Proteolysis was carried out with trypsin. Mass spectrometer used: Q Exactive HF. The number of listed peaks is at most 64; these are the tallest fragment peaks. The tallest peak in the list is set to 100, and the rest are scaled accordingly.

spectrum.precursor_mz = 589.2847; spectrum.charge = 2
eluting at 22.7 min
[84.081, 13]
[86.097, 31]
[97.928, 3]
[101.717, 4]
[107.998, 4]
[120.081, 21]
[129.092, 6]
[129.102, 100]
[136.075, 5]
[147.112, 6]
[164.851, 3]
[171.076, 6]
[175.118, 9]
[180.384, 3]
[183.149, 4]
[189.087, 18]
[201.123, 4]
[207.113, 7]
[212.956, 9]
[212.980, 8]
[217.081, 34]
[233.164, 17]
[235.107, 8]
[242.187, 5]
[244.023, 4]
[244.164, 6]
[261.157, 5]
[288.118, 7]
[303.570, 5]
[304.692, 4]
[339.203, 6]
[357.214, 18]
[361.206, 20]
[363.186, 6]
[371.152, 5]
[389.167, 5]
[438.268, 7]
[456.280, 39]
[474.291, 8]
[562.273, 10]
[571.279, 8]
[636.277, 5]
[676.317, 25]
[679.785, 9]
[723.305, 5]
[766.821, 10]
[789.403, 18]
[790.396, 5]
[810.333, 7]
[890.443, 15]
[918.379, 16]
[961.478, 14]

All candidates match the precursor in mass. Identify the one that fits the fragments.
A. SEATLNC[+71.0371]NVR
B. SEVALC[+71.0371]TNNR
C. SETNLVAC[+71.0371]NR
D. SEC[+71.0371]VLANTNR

A - SEATLNC[+71.0371]NVR.

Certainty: 0.99
Ion assignments:
175.118	y1
562.273	y4
676.317	y5
789.403	y6
890.443	y7
961.478	y8
217.081	b2
288.118	b3
389.167	b4
371.152	b4-H2O
189.087	a2
86.097	imm(L/I)